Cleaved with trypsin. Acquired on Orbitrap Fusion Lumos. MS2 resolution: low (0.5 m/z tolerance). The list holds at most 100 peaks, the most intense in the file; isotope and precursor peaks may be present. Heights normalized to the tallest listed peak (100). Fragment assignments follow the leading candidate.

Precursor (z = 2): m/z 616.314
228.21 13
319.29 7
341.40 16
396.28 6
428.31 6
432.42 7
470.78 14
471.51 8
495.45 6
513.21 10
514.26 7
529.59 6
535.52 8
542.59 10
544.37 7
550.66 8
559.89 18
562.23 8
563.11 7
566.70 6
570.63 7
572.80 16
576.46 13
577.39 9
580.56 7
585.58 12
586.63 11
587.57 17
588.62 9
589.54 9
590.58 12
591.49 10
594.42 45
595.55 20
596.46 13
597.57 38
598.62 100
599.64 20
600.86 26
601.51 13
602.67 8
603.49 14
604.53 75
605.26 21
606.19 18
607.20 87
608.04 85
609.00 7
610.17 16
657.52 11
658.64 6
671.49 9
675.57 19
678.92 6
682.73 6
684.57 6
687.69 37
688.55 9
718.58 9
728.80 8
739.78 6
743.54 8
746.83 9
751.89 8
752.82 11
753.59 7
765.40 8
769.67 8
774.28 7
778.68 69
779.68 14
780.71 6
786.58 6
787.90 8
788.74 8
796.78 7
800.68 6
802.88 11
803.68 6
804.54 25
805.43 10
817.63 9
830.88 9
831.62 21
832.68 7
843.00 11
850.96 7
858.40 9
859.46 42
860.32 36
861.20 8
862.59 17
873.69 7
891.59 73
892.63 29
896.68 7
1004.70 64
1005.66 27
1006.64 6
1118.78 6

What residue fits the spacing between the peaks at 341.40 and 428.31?
Measured gap 86.91 versus residue mass 87.03: a match to serine (S).

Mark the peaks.
319.29 y3 +GDK, 432.42 y4 +L, 675.57 y6 +NE, 804.54 y7 +E, 891.59 y8 +S, 1004.70 y9 +L, 1118.78 y10 +N, 559.89 y10²⁺, 228.21 b2 +LN, 341.40 b3 +L, 428.31 b4 +S, 671.49 b6 +EN, 800.68 b7 +E, 544.37 y5-NH3, 657.52 y6-H2O, 786.58 y7-H2O, 873.69 y8-H2O, 896.68 b8-NH3, 607.20 p-H2O²⁺, 658.64 y6-H2O M+1, 805.43 y7 M+1, 892.63 y8 M+1, 1005.66 y9 M+1

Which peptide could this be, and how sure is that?
LNLSENELGDK
P(correct): 0.99

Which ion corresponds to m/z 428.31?
m/z 428.31: b4, the first 4 residues (LNLS), charge 1+.